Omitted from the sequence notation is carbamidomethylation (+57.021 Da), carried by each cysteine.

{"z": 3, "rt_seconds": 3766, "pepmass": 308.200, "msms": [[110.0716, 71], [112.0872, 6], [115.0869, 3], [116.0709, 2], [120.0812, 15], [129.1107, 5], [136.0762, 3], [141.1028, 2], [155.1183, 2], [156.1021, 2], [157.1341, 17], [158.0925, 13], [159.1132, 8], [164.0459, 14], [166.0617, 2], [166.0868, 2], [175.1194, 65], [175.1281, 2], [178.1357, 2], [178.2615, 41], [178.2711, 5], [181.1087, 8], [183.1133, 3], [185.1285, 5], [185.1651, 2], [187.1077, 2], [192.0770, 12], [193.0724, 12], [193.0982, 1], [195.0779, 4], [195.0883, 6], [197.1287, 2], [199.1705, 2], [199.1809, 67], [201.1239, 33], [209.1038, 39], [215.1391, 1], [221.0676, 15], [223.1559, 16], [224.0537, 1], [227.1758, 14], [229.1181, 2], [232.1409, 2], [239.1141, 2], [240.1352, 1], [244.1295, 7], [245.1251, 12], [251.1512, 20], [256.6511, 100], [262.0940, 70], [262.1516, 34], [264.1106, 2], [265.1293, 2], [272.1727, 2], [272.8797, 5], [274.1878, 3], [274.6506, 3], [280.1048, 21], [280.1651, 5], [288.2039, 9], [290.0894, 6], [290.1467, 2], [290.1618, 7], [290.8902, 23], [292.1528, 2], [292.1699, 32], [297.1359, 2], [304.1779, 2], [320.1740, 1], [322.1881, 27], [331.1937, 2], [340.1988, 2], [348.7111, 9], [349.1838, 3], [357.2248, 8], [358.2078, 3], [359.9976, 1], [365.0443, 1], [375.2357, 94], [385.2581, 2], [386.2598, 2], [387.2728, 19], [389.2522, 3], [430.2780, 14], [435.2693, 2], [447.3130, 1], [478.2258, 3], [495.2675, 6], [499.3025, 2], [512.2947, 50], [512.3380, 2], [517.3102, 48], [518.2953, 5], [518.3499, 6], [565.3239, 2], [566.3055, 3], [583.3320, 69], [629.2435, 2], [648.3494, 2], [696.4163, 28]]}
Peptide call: IILAHLSR
Match confidence: 0.99
Calculated mass: 921.5760 Da
Explained intensity: 65%
From protein: 3'(2'),5'-bisphosphate nucleotidase CysQ (pssB, Q2K4Z6)
Measured neutral mass: 921.578 Da
Order not fixed by the main ion series: none
Explained peaks: 175.12 is y1, 262.15 is y2, 375.24 is y3, 512.29 is y4, 256.65 is y4(2+), 583.33 is y5, 292.17 is y5(2+), 696.42 is y6, 348.71 is y6(2+), 227.18 is b2, 158.09 is y1-NH3, 245.13 is y2-NH3, 357.22 is y3-H2O, 358.21 is y3-NH3, 495.27 is y4-NH3, 565.32 is y5-H2O, 566.31 is y5-NH3, 340.20 is y6-NH3(2+), 199.18 is a2, 157.13 is internal LA-CO, 181.11 is internal AH-CO, 183.11 is internal LS-H2O, 185.13 is internal LA, 201.12 is internal LS, 209.10 is internal AH, 223.16 is internal HL-CO, 251.15 is internal HL, 322.19 is internal LAH, 435.27 is internal ILAH, 110.07 is Imm-H, 112.09 is Imm-R-NH3

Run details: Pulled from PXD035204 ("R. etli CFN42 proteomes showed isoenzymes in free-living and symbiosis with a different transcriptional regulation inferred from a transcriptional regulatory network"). Sample from Rhizobium etli CFN 42. The sample: strain: CFN42; material: free-living cells; setting: free-living culture; time: 6 h growth; medium: minimal medium with ammonium chloride and succinate. Protein cleavage by trypsin. The fragmentation method was HCD, and the measurements were made on LTQ.